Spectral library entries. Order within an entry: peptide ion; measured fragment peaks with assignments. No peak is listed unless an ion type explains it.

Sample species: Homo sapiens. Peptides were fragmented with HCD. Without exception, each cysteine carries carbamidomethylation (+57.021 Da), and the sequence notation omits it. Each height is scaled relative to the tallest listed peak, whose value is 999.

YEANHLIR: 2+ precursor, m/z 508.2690
136.075;665 "imm Y"
175.119;313 "y1"
201.086;241 "int. EA"
265.117;613 "a2"
288.202;157 "y2"
293.112;411 "b2"
326.696;99 "y5²⁺"
353.702;80 "y6-NH3²⁺"
362.215;281 "y6²⁺"
364.149;80 "b3"
401.285;190 "y3"
417.732;189 "y7-H2O²⁺"
426.736;176 "y7²⁺"
499.755;204 "p-NH3²⁺"
538.345;235 "y4"
652.386;277 "y5"
706.397;75 "y6-NH3"
723.423;999 "y6"
728.333;74 "b6"
852.465;317 "y7"
Confidence in the match: high, 99%

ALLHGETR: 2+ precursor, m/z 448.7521
110.072;327 "imm H"
157.134;338 "a2"
158.092;22 "y1-NH3"
175.119;61 "y1"
185.129;264 "b2"
195.088;25 "int. HG"
223.156;80 "int. LH-CO"
251.151;154 "int. LH"
259.139;25 "y2-NH3"
276.167;441 "y2"
300.149;999 "y5²⁺"
324.131;69 "int. HGE"
356.691;258 "y6²⁺"
405.211;51 "y3"
407.277;73 "a4"
413.233;88 "y7²⁺"
435.271;51 "b4"
462.231;874 "y4"
582.266;53 "y5-NH3"
599.291;814 "y5"
621.332;22 "b6"
712.374;425 "y6"
Confidence in the match: high, 99%

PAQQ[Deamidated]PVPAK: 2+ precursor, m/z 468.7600
101.071;228 "imm Q"
129.102;463 "y1-H2O"
130.086;138 "y1-NH3"
141.102;645 "a2"
147.113;308 "y1"
169.097;390 "b2"
218.150;160 "y2"
258.109;101 "int. QQ[Deamidated]"
269.160;53 "a3"
297.158;240 "b3"
315.202;999 "y3"
329.143;54 "int. AQQ[Deamidated]"
426.198;273 "b4"
511.325;404 "y5"
523.250;153 "b5"
640.360;122 "y6"
751.399;226 "y7-NH3"
768.429;218 "y7"
839.462;432 "y8"
Confidence in the match: high, 99%